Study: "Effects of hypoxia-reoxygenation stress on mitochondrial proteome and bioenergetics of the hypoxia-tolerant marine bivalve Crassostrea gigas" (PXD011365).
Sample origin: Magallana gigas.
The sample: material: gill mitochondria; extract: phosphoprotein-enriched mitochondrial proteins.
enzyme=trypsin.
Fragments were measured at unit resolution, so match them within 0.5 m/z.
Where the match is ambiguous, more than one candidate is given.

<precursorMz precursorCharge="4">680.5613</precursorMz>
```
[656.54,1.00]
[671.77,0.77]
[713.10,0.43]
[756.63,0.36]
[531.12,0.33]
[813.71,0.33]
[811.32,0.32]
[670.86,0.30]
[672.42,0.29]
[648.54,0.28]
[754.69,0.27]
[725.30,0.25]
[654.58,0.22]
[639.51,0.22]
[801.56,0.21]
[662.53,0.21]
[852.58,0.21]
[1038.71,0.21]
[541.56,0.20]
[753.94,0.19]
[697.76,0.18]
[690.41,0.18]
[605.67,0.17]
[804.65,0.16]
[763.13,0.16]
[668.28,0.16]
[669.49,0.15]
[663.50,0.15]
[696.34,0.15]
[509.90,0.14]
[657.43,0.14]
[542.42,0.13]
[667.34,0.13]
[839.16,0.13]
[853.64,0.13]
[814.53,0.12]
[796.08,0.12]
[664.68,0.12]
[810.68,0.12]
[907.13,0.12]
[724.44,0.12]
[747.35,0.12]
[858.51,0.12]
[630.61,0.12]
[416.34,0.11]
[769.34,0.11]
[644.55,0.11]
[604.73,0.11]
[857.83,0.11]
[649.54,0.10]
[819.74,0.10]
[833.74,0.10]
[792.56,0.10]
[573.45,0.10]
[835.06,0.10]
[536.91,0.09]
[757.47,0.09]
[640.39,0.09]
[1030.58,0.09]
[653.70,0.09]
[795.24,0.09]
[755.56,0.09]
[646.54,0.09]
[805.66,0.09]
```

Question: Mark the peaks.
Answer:
- 416.34: y4
- 531.12: y5
- 656.54: y12(2+)
- 713.10: y13(2+)
- 756.63: y14(2+)
- 813.71: y15(2+)
- 1038.71: b18(2+)

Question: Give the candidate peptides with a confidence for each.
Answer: FGIDDHDYMNSLTKPPEDIDSPGR, 0.99

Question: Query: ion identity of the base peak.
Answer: Assignment for m/z 656.54: y12(2+), i.e. the last 12 residues (TKPPEDIDSPGR), charge 2+.